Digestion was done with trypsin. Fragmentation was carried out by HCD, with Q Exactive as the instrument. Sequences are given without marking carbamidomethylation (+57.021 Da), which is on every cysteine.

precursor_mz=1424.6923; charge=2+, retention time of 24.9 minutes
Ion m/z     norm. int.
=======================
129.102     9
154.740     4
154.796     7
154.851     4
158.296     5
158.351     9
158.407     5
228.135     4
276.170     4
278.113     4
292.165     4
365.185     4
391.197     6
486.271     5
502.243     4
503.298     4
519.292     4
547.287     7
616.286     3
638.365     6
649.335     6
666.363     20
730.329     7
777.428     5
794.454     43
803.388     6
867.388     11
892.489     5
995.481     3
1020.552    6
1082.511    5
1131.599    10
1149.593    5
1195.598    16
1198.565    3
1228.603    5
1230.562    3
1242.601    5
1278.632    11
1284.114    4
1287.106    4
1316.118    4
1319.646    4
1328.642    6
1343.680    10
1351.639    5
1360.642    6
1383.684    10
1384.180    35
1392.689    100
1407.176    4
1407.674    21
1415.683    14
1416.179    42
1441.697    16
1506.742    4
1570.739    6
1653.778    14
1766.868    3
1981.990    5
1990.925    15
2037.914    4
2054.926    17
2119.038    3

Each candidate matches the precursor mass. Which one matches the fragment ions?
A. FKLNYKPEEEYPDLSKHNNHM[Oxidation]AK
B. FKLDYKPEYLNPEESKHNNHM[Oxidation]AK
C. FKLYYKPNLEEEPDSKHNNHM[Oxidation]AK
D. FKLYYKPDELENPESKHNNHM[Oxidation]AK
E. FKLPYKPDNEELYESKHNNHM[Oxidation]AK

A

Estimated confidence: probable, 95%
Peak identities:
ion	m/z
y_1-H2O	129.102
int. LN	228.135
b_2	276.170
int. NY	278.113
int. YK	292.165
y_3	365.185
int. LNY	391.197
b_4-NH3	486.271
y_4	502.243
b_4	503.298
int. KLNY	519.292
y_5	616.286
a_5	638.365
b_5-NH3	649.335
b_5	666.363
y_6	730.329
b_6-NH3	777.428
b_6	794.454
y_7-CH4SO	803.388
y_7	867.388
y_8	995.481
b_8	1020.552
y_9	1082.511
y_10-CH4SO	1131.599
b_9	1149.593
y_10	1195.598
y_20-CH4SO(2+)	1198.565
y_20(2+)	1230.562
b_20(2+)	1242.601
b_10	1278.632
y_21(2+)	1287.106
b_21(2+)	1316.118
y_12-CH4SO	1343.680
b_22(2+)	1351.639
precursor-CH4SO(2+)	1392.689
y_12	1407.674
precursor-H2O(2+)	1415.683
precursor-NH3(2+)	1416.179
b_11	1441.697
y_13-CH4SO	1506.742
y_13	1570.739
b_13	1653.778
b_14	1766.868
b_16	1981.990
y_17-CH4SO	1990.925
y_17	2054.926
b_17	2119.038